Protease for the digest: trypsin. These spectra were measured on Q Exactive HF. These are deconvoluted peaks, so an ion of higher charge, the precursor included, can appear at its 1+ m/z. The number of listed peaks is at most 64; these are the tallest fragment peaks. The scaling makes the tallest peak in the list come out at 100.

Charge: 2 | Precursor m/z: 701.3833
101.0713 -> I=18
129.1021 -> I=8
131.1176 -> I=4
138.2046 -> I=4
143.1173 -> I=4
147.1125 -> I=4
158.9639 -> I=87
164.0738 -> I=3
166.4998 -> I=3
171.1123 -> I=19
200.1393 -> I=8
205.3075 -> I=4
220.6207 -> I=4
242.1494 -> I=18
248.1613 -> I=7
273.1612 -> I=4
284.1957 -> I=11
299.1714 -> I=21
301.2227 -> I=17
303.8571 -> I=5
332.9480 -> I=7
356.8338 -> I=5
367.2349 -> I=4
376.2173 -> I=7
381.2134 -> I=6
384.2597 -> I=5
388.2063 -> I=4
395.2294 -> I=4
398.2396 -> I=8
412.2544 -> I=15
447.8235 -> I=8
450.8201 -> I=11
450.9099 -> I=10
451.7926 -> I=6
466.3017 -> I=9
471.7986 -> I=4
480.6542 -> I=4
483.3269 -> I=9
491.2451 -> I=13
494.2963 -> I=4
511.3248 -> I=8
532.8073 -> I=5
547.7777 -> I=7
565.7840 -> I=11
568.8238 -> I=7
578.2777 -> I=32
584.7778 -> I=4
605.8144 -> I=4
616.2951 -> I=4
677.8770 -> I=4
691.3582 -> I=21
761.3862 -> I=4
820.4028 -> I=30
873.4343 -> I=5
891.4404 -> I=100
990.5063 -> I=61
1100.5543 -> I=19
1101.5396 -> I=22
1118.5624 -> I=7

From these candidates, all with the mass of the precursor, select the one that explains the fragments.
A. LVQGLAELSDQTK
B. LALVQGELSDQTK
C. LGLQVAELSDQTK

Answer: C

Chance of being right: 99%
Fragment annotation:
- Imm-Q, 101.0713
- y1-H2O, 129.1021
- a2, 143.1173
- y1, 147.1125
- b2, 171.1123
- internal LQ, 242.1494
- y2, 248.1613
- b3, 284.1957
- internal GLQ, 299.1714
- y3, 376.2173
- a4, 384.2597
- b4-NH3, 395.2294
- internal GLQV, 398.2396
- b4, 412.2544
- a5, 483.3269
- y4, 491.2451
- b5-NH3, 494.2963
- b5, 511.3248
- y5, 578.2777
- y6, 691.3582
- y7, 820.4028
- y8-H2O, 873.4343
- y8, 891.4404
- y9, 990.5063
- y10-H2O, 1100.5543
- y10-NH3, 1101.5396
- y10, 1118.5624